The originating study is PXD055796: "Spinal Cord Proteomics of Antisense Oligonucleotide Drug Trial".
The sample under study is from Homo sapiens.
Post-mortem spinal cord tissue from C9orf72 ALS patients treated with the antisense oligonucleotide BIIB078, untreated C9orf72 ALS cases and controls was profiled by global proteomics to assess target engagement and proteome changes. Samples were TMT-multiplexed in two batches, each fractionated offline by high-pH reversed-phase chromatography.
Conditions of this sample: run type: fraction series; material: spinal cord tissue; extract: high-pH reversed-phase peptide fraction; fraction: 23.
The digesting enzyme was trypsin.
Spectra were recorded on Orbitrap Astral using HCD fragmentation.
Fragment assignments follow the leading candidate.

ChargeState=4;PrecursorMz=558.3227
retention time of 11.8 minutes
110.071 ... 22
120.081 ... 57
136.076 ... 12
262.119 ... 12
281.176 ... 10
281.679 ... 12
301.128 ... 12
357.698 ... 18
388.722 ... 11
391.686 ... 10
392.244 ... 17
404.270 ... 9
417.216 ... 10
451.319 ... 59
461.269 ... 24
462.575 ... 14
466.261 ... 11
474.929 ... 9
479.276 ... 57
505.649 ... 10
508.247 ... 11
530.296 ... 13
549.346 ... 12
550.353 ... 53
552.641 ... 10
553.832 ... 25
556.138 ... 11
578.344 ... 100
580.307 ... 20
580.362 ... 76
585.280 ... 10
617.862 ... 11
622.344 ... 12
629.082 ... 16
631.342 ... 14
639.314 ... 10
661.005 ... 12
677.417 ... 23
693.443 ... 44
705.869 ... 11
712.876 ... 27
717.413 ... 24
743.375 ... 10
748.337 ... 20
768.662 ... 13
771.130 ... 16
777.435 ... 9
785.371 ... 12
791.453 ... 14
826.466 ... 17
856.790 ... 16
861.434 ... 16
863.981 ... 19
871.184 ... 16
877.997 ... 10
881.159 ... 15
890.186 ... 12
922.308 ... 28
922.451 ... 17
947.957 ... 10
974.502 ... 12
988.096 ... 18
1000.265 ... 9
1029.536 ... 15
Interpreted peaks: y1 at 451.32; y2 at 580.36; y3 at 693.44; y6^2 at 553.83; y11^2 at 777.44; b1 at 392.24; b2 at 479.28; b3 at 578.34; b4 at 677.42; b6 at 791.45; b10^2 at 631.34; b11^2 at 712.88; y2-H2O^2 at 281.68; b2-H2O at 461.27; b10-H2O^2 at 622.34; a3 at 550.35; int. GGF at 262.12; int. HY at 301.13; immonium H at 110.07; immonium F at 120.08; immonium Y at 136.08
Best hit: [TMTpro]-SSVVGGFVSHYLLEK[TMTpro]
Probability: 99%
Elemental formula: C91[13C]14H166N20[15N]4O28; Explained intensity: 54%; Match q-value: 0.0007; From protein: Unconventional myosin-VI (MYO6, Q9UM54); Location: 218-232; Precursor neutral mass: 2229.262 Da; Order taken from the database: F7-S9